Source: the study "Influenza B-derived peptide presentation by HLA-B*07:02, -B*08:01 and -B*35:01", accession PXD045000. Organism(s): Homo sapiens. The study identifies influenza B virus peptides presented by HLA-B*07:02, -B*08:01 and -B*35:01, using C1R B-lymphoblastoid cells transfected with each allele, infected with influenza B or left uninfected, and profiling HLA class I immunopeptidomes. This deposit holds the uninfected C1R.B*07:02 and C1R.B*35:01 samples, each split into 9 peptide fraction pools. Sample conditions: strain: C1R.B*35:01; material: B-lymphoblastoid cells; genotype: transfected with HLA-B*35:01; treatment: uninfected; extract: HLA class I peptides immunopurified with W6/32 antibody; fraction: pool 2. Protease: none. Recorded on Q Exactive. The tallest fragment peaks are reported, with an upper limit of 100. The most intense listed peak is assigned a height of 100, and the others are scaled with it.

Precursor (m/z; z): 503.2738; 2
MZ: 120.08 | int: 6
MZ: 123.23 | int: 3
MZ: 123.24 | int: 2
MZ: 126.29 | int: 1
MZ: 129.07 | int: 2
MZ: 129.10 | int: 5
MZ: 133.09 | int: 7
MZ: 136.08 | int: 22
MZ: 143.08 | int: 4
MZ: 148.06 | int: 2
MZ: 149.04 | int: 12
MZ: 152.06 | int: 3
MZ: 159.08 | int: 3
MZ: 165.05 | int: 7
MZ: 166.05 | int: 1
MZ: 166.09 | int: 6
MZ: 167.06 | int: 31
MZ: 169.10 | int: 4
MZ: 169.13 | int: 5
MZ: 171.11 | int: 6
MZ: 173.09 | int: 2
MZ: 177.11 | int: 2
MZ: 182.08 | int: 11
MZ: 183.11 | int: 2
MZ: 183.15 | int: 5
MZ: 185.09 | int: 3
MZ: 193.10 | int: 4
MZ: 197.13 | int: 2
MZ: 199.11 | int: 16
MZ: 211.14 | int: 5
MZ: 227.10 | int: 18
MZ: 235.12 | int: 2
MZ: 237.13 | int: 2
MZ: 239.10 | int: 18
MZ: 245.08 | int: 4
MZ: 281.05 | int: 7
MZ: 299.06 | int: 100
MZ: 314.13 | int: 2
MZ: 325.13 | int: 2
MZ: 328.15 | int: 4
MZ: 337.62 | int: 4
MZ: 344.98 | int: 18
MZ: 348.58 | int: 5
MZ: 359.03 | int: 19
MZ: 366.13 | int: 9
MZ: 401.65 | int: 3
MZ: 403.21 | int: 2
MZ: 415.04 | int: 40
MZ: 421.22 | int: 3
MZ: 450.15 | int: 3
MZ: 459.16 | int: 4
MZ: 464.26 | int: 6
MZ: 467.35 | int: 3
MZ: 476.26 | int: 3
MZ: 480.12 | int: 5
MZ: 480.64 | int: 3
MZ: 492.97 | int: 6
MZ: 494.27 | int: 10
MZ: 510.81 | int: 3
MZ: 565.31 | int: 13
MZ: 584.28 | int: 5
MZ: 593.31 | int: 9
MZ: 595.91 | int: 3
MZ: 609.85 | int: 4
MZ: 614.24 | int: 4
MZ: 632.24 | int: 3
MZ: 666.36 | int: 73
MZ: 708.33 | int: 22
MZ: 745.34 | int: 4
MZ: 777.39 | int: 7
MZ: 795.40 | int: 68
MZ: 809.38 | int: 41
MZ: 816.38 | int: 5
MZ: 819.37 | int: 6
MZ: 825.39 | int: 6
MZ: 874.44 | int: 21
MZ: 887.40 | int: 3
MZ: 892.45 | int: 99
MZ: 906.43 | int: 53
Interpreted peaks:
- y1, 182.08
- y4, 494.27
- y5, 565.31
- y6, 666.36
- y7, 795.40
- y8, 892.45
- b2, 211.14
- y4-H2O, 476.26
- y7-H2O, 777.39
- y8-H2O, 874.44
- a2, 183.15
- int. PET, 328.15
- imm. Y, 136.08
Leading candidate: LPETAVRGY
Match probability: 0.99
Modified residues: none
Elemental formula: C45H72N12O14
Monoisotopic mass: 1004.5291 Da
Precursor mass error: +3.9 ppm
Share of listed intensity explained: 36%
Bonds covered: 6 of 8
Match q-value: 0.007
Stretches of unproven order: V6-G8
Probable co-eluting peptide: VPTDEARAF (2+, m/z 503.26): y1 166.09, b2 197.13, y4 464.26, y5 593.31, y6 708.33, y7 809.38, y8 906.43